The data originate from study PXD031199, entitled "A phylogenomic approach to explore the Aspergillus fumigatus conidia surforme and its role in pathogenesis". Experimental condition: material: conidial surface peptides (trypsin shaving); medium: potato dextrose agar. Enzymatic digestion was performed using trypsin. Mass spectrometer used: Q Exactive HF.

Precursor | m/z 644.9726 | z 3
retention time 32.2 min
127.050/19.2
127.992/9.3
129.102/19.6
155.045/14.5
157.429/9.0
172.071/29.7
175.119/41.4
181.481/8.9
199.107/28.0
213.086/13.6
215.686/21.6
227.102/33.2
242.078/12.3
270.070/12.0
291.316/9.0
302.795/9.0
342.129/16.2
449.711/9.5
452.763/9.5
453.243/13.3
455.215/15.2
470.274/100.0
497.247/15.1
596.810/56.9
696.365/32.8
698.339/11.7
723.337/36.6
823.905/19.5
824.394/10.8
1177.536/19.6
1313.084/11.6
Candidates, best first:
  GNDPELDPNREPEPPTR - 0.90
Modified residues: none
Theoretical neutral mass: 1931.8973 Da
Mass error: -0.7 ppm
Matched intensity: 71%
Cleavages seen: 6 of 16
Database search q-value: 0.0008
Specificity: one end was not made by the enzyme
Residues the ladder does not order: G1-N2, P4-D7, P8-E11, P12-E13, P14-T16
Matched peaks:
ion	m/z
b(2)-NH3+	155.045
b(2)+	172.071
y(1)+	175.119
int(PT)	199.107
int(DP)	213.086
int(PE)	227.102
b(3)-NH3+	270.070
int(DPE)	342.129
y(4)-NH3+	453.243
int(DPEL)	455.215
y(4)+	470.274
int(PNRE)	497.247
y(10)++	596.810
y(6)+	696.365
int(PNREPE)	723.337
y(14)++	823.905